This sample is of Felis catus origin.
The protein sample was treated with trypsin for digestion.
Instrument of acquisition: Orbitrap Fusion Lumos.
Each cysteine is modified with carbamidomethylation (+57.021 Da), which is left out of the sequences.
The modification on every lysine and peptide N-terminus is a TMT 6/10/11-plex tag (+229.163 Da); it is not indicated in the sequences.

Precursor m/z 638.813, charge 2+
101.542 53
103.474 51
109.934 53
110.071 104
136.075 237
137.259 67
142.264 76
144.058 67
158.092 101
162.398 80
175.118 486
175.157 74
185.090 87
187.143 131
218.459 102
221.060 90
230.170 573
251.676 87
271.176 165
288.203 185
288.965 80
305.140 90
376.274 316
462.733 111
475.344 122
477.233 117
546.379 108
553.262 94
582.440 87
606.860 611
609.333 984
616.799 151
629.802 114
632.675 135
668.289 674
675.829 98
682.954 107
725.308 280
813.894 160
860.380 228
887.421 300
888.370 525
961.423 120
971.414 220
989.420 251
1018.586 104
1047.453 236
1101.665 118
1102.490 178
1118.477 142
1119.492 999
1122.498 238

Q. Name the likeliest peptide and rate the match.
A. CYDGYTLR (0.99)

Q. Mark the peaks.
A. 175.118 y1; 288.203 y2; 609.333 y5; 887.421 y7; 553.262 b2; 668.289 b3; 725.308 b4; 888.370 b5; 989.420 b6; 158.092 y1-NH3; 271.176 y2-NH3; 971.414 b6-H2O; 860.380 a5; 961.423 a6; 629.802 parent-H2O^2+; 136.075 imm Y; 230.170 cleaved tag

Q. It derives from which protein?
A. Complement factor B (CFB, A0ABI7YSR0), residues 131 to 138.

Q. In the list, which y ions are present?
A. y1, y2, y5 and y7.